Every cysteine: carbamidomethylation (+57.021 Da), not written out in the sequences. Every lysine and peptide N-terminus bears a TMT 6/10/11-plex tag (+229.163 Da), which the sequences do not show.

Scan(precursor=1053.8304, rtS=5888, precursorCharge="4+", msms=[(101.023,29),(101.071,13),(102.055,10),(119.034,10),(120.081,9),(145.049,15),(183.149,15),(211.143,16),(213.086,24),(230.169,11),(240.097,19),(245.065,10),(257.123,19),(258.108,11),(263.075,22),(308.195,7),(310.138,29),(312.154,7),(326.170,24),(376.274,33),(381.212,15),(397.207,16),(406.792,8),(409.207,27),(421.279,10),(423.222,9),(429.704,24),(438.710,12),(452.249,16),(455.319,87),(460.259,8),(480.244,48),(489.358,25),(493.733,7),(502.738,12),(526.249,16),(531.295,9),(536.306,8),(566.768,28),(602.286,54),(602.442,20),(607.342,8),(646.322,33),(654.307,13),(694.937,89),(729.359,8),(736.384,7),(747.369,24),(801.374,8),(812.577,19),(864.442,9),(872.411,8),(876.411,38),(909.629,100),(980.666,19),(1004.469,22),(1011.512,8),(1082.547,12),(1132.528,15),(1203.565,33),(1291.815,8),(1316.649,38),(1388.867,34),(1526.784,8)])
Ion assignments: b2+ (460.259); b3+ (531.295); b4+ (646.322); b5+ (747.369); b6+ (876.411); b7+ (1004.469); b8+ (1132.528); b9+ (1203.565); b10+ (1316.649); b12+ (1526.784); b5-H2O+ (729.359); Imm-Q (101.071); Imm-E (102.055); Imm-F (120.081); whole tag (230.169)
What it could be:
#1 TEADTEQQALPLPDLAEQFAPPDVAPPLLIKLLEA | 0.90
Theoretical neutral mass: 4211.3023 Da
Precursor error: -2.3 ppm
Explained intensity: 21%
Backbone bonds with an ion: 10 of 34
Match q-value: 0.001
Observed mass: 4211.292 Da
Termini: one end was not made by the enzyme

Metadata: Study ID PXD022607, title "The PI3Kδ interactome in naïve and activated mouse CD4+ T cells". Origin (species): Mus musculus. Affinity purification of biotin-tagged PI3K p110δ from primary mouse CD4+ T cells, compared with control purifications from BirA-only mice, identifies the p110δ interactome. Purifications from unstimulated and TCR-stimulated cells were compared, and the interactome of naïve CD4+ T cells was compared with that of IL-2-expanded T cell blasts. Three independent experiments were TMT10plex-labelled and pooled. Recorded for this sample: material: CD4+ T cell blasts; extract: streptavidin affinity purification; mixed: p110δ-AviTag vs control pull-down, unstimulated vs TCR-stimulated. Cleavage enzyme: trypsin. Recorded with HCD fragmentation (instrument: Q Exactive Plus).